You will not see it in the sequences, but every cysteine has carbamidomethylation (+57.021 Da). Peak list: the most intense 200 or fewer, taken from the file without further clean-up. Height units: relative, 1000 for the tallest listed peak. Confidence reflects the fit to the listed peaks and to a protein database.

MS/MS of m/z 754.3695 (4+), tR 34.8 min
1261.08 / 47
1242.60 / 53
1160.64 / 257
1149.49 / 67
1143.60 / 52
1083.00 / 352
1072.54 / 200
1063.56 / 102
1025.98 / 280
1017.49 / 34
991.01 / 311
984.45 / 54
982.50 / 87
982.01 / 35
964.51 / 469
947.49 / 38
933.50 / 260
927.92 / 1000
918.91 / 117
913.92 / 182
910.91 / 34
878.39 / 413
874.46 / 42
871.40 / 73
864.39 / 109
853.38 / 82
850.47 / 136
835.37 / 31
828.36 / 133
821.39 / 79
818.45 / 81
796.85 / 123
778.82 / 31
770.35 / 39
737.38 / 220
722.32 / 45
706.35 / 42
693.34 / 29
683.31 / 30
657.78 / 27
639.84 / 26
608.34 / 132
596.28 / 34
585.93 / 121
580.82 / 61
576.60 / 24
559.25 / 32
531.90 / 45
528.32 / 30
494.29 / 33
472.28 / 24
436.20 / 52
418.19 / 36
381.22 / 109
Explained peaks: 381.22 is y3; 436.20 is b9++; 494.29 is y4; 580.82 is y10++; 585.93 is b16+++; 596.28 is b6; 608.34 is y5; 683.31 is b7; 737.38 is y6; 770.35 is b8; 796.85 is b15++; 818.45 is y14++; 850.47 is y7; 853.38 is b9-H2O; 871.40 is b9; 874.46 is y15-NH3++; 878.39 is b16++; 918.91 is b17-H2O++; 927.92 is b17++; 933.50 is y16++; 947.49 is y8-NH3; 964.51 is y8; 982.01 is y17-H2O++; 982.50 is y17-NH3++; 991.01 is y17++; 1025.98 is b19++; 1063.56 is y9; 1072.54 is y18++; 1083.00 is b20++; 1143.60 is y10-NH3; 1149.49 is b11; 1160.64 is y10; 1261.08 is b23++
Candidate: AKHGSDSSTYDTEGRYVPVNLENIFSK
ID confidence: high, 99%
PTMs: none; Molecular formula: C131H200N36O46; Calculated mass: 3013.4417 Da; Mass error: +2.4 ppm; Explained intensity: 83%; Cleavages seen: 17 of 26; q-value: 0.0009; Source protein: Probable peroxygenase 3 (PXG3, O22788); Neutral mass: 3013.449 Da; Stretches of unproven order: A1-D6, T12-E13, G14-R15, F25-K27

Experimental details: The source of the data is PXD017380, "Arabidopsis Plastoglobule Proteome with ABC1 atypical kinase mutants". The specimen is from Arabidopsis thaliana. Sample conditions: strain: Col-0; time: 2.5 weeks growth; medium: soil, 16 hour photoperiod. Enzyme used for proteolysis: trypsin. Acquisition instrument: Q Exactive.